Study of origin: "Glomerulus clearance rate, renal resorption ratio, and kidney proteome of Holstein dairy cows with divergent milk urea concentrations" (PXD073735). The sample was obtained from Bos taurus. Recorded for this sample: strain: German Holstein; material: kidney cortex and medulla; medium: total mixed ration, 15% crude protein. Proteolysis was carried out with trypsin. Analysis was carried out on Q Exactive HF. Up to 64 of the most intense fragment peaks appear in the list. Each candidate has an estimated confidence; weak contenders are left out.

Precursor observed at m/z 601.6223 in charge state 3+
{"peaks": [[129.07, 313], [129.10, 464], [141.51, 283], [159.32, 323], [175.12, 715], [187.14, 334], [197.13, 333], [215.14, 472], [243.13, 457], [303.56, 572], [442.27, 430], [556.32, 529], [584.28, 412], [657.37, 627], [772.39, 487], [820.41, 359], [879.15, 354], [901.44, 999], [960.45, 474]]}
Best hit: AGSLSSEAAQEDTNGPLR
Match confidence: high, 90%
Modified residues: none; Formula: C72H119N23O31; Share of listed intensity explained: 46%; Bonds covered: 7 of 17; Protein match: Na(+)/H(+) exchange regulatory cofactor NHE-RF (NHERF2, G3N1L5); Taxon: Bos taurus
Fragment matches: 129.07 b2; 175.12 y1; 442.27 y4; 556.32 y5; 657.37 y6; 772.39 y7; 901.44 y8